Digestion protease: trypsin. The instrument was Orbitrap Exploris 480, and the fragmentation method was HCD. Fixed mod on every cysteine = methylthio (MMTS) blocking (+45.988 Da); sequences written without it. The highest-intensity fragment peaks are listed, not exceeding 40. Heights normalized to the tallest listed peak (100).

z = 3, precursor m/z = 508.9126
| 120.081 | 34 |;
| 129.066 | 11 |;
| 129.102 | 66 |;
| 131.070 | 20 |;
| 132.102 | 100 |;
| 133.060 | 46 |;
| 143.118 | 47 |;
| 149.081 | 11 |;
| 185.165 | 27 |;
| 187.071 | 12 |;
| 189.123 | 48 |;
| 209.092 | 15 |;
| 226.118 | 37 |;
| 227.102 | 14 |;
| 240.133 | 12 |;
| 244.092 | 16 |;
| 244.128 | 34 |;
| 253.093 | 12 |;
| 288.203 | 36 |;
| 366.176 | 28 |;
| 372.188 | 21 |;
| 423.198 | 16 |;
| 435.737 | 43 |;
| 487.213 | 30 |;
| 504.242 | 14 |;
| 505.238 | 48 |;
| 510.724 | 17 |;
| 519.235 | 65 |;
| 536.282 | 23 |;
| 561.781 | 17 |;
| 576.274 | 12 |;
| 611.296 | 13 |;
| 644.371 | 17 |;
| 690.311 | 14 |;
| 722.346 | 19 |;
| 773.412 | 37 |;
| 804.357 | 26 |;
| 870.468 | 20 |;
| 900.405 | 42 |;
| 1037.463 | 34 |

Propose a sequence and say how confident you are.
DKQDQGLDHIADGL
Conf.: very strong

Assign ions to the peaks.
132.102 y1
187.071 int. AD
189.123 y2
226.118 b2-H2O
227.102 b2-NH3
244.092 int. QD
244.128 b2
253.093 int. DH
366.176 int. LDH
372.188 b3
423.198 int. GLDH
487.213 b4
510.724 b9-NH3++
519.235 b9++
611.296 b11++
722.346 y7-H2O
900.405 b8
1037.463 b9